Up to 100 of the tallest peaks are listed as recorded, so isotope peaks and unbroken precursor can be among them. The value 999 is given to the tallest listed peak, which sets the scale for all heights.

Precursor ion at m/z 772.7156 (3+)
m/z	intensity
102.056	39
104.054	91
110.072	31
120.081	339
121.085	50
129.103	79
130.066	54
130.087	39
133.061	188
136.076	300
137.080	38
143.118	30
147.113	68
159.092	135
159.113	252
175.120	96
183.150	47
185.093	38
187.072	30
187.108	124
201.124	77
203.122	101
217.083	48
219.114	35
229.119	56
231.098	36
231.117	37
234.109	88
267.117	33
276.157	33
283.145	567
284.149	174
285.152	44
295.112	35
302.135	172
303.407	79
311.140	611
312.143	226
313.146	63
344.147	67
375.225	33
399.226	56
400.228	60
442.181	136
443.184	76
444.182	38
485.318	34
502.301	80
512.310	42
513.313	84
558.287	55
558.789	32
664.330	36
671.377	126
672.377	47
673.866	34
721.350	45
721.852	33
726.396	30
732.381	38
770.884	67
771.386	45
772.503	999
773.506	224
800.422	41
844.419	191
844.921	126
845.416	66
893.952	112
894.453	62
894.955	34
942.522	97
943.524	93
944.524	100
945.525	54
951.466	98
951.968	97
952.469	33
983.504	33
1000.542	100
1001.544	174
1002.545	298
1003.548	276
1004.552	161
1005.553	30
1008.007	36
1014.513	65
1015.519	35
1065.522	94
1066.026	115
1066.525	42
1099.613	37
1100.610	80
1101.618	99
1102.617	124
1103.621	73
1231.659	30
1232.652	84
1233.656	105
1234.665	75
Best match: SVDLDVFVNPDNRPMDLVDR
How sure: 0.99
Chemical formula: C99H158N28O34S; Mass error: +1.5 ppm; Cleavages seen: 11 of 19; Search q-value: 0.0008; Protein match: LD24471p (LD24471, O77477); Specificity: one end was not made by the enzyme
Assignments:
  104.054 imm M
  120.081 imm F
  121.085 imm F M+1
  159.113 a2
  175.120 y1
  187.108 b2
  302.135 b3
  344.147 int. DLD
  502.301 y4
  558.287 y9++
  558.789 y9++ M+1
  664.330 y11++
  721.350 y12++
  721.852 y12++ M+1
  770.884 y13++
  771.386 y13++ M+1
  844.419 y14++
  844.921 y14++ M+1
  845.416 y14++ M+2
  893.952 y15++
  894.453 y15++ M+1
  894.955 y15++ M+2
  951.466 y16++
  951.968 y16++ M+1
  952.469 y16++ M+2
  983.504 y8-H2O
  1008.007 y17++
  1065.522 y18++
  1066.026 y18++ M+1
  1066.525 y18++ M+2

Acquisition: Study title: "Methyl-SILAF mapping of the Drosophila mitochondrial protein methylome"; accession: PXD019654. This sample is of Drosophila melanogaster origin. The digesting enzyme was trypsin. For these spectra the fragmentation method was HCD.